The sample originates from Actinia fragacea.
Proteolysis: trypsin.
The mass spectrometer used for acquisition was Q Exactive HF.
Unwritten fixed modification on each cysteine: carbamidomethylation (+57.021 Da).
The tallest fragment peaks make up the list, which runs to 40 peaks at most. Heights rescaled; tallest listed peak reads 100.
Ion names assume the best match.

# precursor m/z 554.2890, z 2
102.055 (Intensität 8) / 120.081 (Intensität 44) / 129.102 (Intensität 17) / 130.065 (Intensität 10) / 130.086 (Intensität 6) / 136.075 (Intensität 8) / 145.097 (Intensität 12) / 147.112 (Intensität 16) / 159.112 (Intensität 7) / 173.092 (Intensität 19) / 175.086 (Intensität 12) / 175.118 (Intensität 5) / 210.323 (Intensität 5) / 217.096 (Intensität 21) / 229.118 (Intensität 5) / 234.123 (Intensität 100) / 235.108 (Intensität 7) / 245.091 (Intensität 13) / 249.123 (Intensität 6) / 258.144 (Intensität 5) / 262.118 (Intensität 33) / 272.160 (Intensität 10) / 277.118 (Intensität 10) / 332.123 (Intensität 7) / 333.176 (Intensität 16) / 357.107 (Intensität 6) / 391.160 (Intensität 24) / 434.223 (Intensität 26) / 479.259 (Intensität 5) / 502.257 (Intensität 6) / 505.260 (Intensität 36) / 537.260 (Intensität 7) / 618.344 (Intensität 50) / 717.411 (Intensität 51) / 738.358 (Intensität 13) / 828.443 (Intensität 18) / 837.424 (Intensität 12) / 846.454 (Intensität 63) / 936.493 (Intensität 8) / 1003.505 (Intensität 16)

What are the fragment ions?
* 147.11 = y1
* 333.18 = y3
* 434.22 = y4
* 505.26 = y5
* 618.34 = y6
* 717.41 = y7
* 846.45 = y8
* 262.12 = b2
* 391.16 = b3
* 129.10 = y1-H2O
* 130.09 = y1-NH3
* 258.14 = y2-H2O
* 828.44 = y8-H2O
* 245.09 = b2-NH3
* 234.12 = a2
* 145.10 = int AT-CO
* 173.09 = int AT
* 229.12 = int EV
* 249.12 = int FE-CO
* 277.12 = int FE
* 102.06 = immonium E
* 120.08 = immonium F

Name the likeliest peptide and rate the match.
NFEVLATGEK, probability 0.99